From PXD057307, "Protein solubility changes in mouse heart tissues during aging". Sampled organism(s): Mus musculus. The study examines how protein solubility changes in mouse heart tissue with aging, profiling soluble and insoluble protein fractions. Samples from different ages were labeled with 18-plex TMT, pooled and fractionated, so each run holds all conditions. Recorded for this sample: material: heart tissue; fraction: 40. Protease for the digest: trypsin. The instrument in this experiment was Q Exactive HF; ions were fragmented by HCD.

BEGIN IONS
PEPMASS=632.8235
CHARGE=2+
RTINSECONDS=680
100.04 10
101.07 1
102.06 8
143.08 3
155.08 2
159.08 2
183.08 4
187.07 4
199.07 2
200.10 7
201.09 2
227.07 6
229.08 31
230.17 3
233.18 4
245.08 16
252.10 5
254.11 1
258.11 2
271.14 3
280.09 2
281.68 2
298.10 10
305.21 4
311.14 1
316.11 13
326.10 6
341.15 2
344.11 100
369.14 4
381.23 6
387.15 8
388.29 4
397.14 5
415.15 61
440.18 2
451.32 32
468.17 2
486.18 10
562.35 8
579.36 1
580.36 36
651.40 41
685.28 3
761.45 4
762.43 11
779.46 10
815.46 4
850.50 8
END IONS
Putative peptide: [+42.0106]-GEDAAQAEK[+304.2071] (0.99)
Chemical formula: C46[13C]7H86N12[15N]2O21
Intensity explained: 90%
Bonds covered: 8 of 8
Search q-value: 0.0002
From protein: Caveolae-associated protein 2 (Cavin2, Q63918)
Measured neutral mass: 1263.632 Da
Marked peaks: 451.32 [y_1] | 580.36 [y_2] | 651.40 [y_3] | 779.46 [y_4] | 850.50 [y_5] | 100.04 [b_1] | 229.08 [b_2] | 344.11 [b_3] | 415.15 [b_4] | 486.18 [b_5] | 685.28 [b_7] | 562.35 [y_2-H2O] | 761.45 [y_4-H2O] | 762.43 [y_4-NH3] | 381.23 [y_4-H2O++] | 326.10 [b_3-H2O] | 397.14 [b_4-H2O] | 468.17 [b_5-H2O] | 201.09 [a_2] | 316.11 [a_3] | 387.15 [a_4] | 143.08 [int(AA)] | 159.08 [int(DA-CO)] | 187.07 [int(DA)] | 200.10 [int(AQ)] | 227.07 [int(ED-H2O)] | 245.08 [int(ED)] | 258.11 [int(DAA)] | 271.14 [int(AAQ)] | 101.07 [Q immonium] | 102.06 [E immonium] | 305.21 [tag ion]